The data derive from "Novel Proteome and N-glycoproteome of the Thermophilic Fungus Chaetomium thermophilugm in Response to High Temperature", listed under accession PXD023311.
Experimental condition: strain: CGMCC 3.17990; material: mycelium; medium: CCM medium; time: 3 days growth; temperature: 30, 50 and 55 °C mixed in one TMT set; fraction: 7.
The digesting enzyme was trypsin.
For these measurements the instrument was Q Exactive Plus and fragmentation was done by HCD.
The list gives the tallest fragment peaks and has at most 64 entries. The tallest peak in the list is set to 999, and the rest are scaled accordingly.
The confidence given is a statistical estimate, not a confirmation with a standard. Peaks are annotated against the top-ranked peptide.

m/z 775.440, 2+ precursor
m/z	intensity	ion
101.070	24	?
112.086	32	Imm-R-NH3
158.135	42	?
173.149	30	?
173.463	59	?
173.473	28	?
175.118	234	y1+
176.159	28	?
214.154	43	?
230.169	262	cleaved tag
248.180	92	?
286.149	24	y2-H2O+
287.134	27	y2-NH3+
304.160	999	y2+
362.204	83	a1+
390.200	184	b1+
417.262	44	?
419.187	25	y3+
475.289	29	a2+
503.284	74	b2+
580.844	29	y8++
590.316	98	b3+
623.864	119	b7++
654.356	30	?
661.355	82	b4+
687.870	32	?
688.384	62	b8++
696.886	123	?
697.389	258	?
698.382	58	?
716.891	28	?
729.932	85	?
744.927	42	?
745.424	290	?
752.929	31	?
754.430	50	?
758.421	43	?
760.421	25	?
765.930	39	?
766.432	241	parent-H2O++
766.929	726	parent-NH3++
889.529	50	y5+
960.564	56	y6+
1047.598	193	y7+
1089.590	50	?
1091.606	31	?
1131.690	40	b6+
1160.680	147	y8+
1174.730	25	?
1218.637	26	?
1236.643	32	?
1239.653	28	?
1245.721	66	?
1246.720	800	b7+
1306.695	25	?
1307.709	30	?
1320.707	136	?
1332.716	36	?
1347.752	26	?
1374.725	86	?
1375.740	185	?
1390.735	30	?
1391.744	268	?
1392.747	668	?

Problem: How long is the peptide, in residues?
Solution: 9 residues in total.

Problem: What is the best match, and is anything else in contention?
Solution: (tmt)-C(cam)LSAIK(tmt)DER (99%)

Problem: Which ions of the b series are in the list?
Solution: b1, b2, b3, b4, b6, b7 and b8.

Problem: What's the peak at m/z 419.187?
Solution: The peak at m/z 419.187 is assigned to y3+, which represents the last 3 residues (DER), charge 1+.